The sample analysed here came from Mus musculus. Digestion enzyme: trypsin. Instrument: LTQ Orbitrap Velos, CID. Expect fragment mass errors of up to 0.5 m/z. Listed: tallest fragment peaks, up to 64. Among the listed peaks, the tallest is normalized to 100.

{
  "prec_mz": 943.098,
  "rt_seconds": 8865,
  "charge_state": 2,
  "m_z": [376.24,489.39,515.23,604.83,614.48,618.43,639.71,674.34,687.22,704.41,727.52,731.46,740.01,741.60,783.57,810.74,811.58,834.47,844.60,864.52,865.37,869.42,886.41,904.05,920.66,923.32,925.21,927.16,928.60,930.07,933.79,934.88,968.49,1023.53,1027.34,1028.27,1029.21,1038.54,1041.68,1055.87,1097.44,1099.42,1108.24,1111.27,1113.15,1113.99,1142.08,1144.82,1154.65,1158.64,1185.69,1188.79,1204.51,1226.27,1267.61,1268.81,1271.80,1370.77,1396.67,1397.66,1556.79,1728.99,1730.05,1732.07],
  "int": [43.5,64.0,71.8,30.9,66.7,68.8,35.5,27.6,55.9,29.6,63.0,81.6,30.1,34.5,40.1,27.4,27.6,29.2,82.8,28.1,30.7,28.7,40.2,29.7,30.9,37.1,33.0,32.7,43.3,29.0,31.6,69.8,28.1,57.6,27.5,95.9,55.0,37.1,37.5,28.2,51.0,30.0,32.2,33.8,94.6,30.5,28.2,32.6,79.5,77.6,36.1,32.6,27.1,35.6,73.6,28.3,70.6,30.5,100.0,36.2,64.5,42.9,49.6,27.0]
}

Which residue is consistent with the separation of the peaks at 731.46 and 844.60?
It works out to 113.14, which fits leucine or isoleucine (L/I) (residue mass 113.08).

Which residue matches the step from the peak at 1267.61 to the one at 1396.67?
Subtraction gives 129.06, which matches the residue mass of glutamate (E) (129.04).

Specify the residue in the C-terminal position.
Lysine, symbol K.

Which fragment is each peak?
376.24  y1
489.39  y2
515.23  b3
614.48  b4
618.43  y3
727.52  b5
731.46  y4
844.60  y5
928.60  b7
933.79  precursor-H2O^2+
934.88  precursor-NH3^2+
1041.68  b8
1154.65  b9
1158.64  y8
1267.61  b10
1268.81  b10 isotope
1271.80  y9
1370.77  y10
1396.67  b11
1397.66  b11 isotope
1556.79  y12

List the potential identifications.
[+229.1629]-VGEVLNSILLELK[+229.1629]
Reliability: firm, 99%

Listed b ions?
b3, b4, b5, b7, b8, b9, b10 and b11.

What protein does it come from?
Angiotensinogen (Agt, P11859), residues 412 to 424.

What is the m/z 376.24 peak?
The signal at m/z 376.24 corresponds to y1, namely the last residue (K), charge 1+.

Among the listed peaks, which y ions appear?
y1, y2, y3, y4, y5, y8, y9, y10 and y12.